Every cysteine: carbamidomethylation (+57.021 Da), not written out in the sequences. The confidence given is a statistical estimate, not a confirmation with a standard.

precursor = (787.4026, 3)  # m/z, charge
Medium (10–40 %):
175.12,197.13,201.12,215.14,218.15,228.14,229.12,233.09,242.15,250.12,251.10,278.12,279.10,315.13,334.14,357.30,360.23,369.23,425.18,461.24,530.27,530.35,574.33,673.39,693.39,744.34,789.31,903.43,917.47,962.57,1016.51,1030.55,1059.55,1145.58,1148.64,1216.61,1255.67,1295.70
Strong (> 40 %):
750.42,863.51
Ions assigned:
218.15,y(2) +AK
461.24,y(4) +NE
574.33,y(5) +L
673.39,y(6) +V
917.47,y(8) +DE
1030.55,y(9) +L
1145.58,y(10) +D
1216.61,y(11) +A
903.43,b(8)
1016.51,b(9) +L
201.12,y(2)-NH3
315.13,internal-QAD
Rank 1: KLEGEM[Oxidation]QALQADLDEVLNEAK - 0.99
PTMs: oxidation on M6
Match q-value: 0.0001
Residues the ladder does not order: K1-A8, D14-E15, N18-E19, A20-K21

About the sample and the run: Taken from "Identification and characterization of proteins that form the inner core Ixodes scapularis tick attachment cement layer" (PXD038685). Species listed for the study: Ixodes scapularis and Oryctolagus cuniculus. Sample details: extract: urea protein extract, trypsin digest. For digestion, trypsin was used. Data were collected on Q Exactive HF.